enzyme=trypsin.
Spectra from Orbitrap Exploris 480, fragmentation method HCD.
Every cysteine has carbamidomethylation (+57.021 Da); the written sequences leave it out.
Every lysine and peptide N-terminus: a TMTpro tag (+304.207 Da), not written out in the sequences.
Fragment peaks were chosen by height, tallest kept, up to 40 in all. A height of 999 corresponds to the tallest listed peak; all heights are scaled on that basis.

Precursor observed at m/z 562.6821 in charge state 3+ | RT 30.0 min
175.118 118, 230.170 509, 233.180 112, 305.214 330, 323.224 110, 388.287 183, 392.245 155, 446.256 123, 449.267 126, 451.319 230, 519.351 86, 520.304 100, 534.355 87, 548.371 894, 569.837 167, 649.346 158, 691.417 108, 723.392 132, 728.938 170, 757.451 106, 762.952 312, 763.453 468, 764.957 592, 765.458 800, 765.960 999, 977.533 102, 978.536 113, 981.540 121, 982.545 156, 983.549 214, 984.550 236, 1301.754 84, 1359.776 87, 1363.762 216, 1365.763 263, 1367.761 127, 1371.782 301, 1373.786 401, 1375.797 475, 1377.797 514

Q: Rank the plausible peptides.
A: SQEGKPK [near certain, 99%]

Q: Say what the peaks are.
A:
  451.319 y(1)+
  548.371 y(2)+
  519.351 y(4)++
  392.245 b(1)+
  520.304 b(2)+
  649.346 b(3)+
  569.837 b(5)++
  305.214 whole tag